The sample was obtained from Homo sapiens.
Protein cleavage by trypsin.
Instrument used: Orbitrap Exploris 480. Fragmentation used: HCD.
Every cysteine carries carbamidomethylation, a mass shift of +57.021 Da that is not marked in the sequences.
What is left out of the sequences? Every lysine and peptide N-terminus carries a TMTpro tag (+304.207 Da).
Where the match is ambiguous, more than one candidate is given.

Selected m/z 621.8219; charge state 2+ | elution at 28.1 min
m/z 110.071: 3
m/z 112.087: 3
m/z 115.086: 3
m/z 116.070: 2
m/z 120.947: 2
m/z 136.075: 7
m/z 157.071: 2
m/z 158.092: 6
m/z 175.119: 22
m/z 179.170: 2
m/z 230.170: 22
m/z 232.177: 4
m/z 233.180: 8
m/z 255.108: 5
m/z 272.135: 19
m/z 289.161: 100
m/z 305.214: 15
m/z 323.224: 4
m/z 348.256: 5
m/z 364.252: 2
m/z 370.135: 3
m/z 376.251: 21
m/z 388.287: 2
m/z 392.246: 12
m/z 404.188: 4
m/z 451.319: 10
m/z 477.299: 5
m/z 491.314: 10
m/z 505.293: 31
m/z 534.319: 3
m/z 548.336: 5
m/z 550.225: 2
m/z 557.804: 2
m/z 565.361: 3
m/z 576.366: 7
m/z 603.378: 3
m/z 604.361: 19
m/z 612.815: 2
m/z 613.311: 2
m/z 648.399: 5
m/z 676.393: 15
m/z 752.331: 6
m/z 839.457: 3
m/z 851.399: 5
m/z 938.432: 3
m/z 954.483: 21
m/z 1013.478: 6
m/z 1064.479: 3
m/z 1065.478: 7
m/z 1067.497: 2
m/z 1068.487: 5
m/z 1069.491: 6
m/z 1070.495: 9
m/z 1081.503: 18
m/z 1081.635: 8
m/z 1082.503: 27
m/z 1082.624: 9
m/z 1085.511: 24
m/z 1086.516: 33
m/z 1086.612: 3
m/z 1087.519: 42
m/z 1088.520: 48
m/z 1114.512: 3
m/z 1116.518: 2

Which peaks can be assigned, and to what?
175.119 y1+
289.161 y2+
404.188 y3+
752.331 y6+
851.399 y7+
392.246 b1+
491.314 b2+
548.336 b3+
676.393 b4+
839.457 b5+
954.483 b6+
158.092 y1-NH3+
272.135 y2-NH3+
550.225 y4-NH3+
364.252 a1+
648.399 a4+
612.815 precursor-H2O++
613.311 precursor-NH3++
112.087 imm(R-NH3)
136.075 imm(Y)
305.214 whole tag

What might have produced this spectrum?
SVGQYDNR, 0.99

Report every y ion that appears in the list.
y1, y2, y3, y6 and y7.

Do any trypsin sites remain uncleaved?
Missed cleavages: none.

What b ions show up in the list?
b1, b2, b3, b4, b5 and b6.

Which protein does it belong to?
cAMP-dependent protein kinase type II-alpha regulatory subunit (PRKAR2A, P13861), residues 196 to 203.